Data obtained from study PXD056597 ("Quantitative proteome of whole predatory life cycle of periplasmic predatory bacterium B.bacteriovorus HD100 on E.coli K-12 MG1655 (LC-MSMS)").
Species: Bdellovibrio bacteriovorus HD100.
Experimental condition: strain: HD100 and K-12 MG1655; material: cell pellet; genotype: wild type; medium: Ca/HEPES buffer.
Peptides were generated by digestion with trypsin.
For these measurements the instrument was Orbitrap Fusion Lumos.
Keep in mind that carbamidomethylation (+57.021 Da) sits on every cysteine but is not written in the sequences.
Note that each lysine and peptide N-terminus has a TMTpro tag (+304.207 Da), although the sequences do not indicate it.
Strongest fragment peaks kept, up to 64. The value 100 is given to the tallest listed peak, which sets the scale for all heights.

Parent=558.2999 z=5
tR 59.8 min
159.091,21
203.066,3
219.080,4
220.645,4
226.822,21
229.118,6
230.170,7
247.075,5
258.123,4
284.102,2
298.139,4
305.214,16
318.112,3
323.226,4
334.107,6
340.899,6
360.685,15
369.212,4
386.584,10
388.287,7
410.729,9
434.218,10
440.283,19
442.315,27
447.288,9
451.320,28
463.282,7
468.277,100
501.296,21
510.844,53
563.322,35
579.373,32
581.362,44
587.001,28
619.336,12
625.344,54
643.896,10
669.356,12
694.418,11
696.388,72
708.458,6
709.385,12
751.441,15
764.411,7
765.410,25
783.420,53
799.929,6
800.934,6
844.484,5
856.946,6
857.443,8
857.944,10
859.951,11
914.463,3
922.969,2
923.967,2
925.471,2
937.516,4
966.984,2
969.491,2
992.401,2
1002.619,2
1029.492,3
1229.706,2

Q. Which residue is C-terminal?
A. K, that is, lysine.

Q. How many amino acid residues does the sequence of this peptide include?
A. 15 residues.

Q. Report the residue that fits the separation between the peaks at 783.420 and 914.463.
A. Difference 131.043, in line with methionine (M) (residue mass 131.040).

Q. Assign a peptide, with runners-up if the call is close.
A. YLDSMDAWNTEHHKK
Reliability: firm
Could also be: none found

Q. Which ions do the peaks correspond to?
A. 451.32 (y1 +K) | 442.32 (y2²⁺ +K) | 510.84 (y3²⁺ +H) | 340.90 (y3³⁺) | 579.37 (y4²⁺ +H) | 386.58 (y4³⁺) | 643.90 (y5²⁺ +E) | 694.42 (y6²⁺ +T) | 463.28 (y6³⁺) | 751.44 (y7²⁺ +N) | 501.30 (y7³⁺) | 844.48 (y8²⁺ +W) | 563.32 (y8³⁺) | 587.00 (y9³⁺ +A) | 937.52 (y10²⁺ +D) | 625.34 (y10³⁺) | 468.28 (b1 +Y) | 581.36 (b2 +L) | 696.39 (b3 +D) | 783.42 (b4 +S) | 914.46 (b5 +M) | 1029.49 (b6 +D) | 765.41 (b4-H2O) | 440.28 (a1) | 203.07 (internal-DS) | 219.08 (internal-SM) | 229.12 (internal-LD) | 247.08 (internal-MD) | 258.12 (internal-AW) | 318.11 (internal-MDA) | 334.11 (internal-DSM) | 159.09 (W immonium) | 305.21 (cleaved tag)